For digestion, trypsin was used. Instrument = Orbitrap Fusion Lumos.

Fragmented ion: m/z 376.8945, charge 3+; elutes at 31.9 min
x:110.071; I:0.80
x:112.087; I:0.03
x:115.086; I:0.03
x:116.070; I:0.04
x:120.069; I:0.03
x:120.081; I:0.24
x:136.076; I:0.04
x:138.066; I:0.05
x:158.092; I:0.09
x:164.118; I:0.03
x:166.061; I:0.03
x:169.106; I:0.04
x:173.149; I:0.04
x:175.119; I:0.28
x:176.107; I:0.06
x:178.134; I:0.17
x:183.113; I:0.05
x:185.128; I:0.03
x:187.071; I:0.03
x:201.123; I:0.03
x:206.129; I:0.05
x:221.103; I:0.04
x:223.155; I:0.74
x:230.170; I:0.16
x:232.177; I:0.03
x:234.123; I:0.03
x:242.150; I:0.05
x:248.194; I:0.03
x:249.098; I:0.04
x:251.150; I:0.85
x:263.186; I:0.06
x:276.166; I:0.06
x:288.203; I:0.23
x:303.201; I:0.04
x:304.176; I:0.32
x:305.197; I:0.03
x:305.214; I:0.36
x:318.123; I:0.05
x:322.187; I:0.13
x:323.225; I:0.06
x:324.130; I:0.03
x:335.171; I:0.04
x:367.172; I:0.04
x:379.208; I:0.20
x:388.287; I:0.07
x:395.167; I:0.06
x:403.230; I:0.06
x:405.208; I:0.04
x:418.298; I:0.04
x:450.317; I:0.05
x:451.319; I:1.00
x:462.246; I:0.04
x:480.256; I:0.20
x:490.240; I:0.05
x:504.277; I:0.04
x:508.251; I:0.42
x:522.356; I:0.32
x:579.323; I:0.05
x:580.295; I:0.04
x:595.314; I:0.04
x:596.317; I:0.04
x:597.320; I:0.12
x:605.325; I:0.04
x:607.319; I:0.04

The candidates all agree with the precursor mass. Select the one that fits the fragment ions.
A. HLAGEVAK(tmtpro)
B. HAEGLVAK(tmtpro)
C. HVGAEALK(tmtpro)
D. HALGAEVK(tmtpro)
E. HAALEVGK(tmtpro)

Option A: HLAGEVAK(tmtpro). Matched b and y ion counts: 7 for A, 5 for B, 1 for C, 3 for D and 1 for E.

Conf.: 99%
Ions assigned: 451.319 [y1], 522.356 [y2], 251.150 [b2], 322.187 [b3], 379.208 [b4], 508.251 [b5], 607.319 [b6], 304.176 [b3-H2O], 490.240 [b5-H2O], 223.155 [a2], 480.256 [a5], 579.323 [a6], 185.128 [int. LA], 187.071 [int. GE], 242.150 [int. LAG], 110.071 [imm(H)], 305.214 [cleaved tag]